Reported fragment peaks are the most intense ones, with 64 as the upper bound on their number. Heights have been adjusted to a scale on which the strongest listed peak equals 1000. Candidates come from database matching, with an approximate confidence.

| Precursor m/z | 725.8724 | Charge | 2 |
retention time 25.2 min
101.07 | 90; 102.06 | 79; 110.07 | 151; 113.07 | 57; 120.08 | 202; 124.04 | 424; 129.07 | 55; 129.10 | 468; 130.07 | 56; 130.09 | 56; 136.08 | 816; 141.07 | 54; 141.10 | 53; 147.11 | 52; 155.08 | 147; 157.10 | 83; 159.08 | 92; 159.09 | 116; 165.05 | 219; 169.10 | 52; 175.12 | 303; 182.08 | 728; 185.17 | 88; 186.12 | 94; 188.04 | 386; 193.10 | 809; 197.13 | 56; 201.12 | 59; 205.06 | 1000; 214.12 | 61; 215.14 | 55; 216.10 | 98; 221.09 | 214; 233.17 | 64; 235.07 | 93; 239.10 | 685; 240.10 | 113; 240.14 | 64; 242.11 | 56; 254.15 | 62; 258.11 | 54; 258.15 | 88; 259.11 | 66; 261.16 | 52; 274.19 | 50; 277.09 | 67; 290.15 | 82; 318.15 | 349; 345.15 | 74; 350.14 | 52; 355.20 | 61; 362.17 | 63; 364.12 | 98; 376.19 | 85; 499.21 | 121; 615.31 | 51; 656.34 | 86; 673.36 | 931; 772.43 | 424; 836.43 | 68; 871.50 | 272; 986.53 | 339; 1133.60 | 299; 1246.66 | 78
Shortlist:
1) GM(ox)IFDVVPSNTVR - almost certain, 99%
PTMs: oxidation on M2
Monoisotopic mass: 1449.7286 Da
Mass error: +1.1 ppm
Share of listed intensity explained: 38%
Backbone bonds with an ion: 8 of 12
Protein match: Putative monohem cytochrome c (NITMOv2_3641, A0A0K2GGE8)
Position in protein: 21-33
Observed mass: 1449.730 Da
Cleavage: one end was not made by the enzyme
Residues whose order the peaks leave open: G1-M2, P8-T11
Peak identities: 175.12 = y1, 274.19 = y2, 673.36 = y6, 772.43 = y7, 871.50 = y8, 986.53 = y9, 1133.60 = y10, 205.06 = b2, 318.15 = b3, 656.34 = y6-NH3, 141.07 = b2-CH4SO, 254.15 = b3-CH4SO, 615.31 = b6-CH4SO, 290.15 = a3, 362.17 = int FDV, 376.19 = int IFD, 120.08 = Imm-F

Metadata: Source species: Nitrospira moscoviensis. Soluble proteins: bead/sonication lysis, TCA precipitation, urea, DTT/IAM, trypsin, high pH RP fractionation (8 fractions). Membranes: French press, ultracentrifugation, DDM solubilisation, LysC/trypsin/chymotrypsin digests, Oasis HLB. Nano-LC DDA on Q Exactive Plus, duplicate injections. The sample: strain: M-1; genome: NZ_CP011801.1; material: cells; medium: NOB mineral salts medium with nitrite; setting: membrane bioreactor, steady state; extract: membrane protein fraction (DDM solubilised). enzyme=trypsin.